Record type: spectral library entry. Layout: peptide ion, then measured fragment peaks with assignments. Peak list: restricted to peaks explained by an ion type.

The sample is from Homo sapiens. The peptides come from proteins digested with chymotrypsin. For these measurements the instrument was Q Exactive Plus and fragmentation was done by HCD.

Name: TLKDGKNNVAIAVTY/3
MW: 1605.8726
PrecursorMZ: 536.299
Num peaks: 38
136.076 58 imm. Y
143.118 14 internal-VA-CO
157.133 10 internal-AI-CO
171.113 10 internal-VA
173.128 3 internal-VT-CO
182.081 100 y1
183.112 3 internal-VT-H2O
185.128 11 internal-AI
186.122 3 internal-GK
187.144 50 a2
201.125 6 internal-VT
214.118 2 internal-NV
215.139 20 b2
229.093 3 internal-NN
254.149 2 internal-AVT-H2O
256.165 6 internal-AIA
265.118 8 y2-H2O
272.160 5 internal-AVT
283.128 52 y2
328.161 3 internal-NNV
364.188 3 y3-H2O
435.222 3 y4-H2O
458.259 4 b4
485.771 5 b9++
512.285 3 b10-H2O++
512.778 5 b10-NH3++
521.288 18 b10++
548.300 6 y5-H2O
569.318 3 b11-NH3++
577.830 12 b11++
604.343 2 b12-H2O++
604.837 5 b12-NH3++
613.349 16 b12++
619.346 3 y6-H2O
757.408 2 b7
871.465 3 b8
970.534 5 b9
1041.567 8 b10
ID confidence: 99%

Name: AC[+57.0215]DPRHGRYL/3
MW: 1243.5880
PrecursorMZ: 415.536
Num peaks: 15
110.071 9 imm. H
112.087 1 imm. R-NH3
132.102 2 y1
133.043 1 imm. C(cam)
136.076 5 imm. Y
204.080 2 a2
232.075 4 b2
323.176 1 y5++
347.102 4 b3
392.717 1 y6-NH3++
441.239 5 y7-NH3++
449.753 100 y7++
508.289 2 y4
587.281 9 y9++
645.348 4 y5
ID confidence: 99%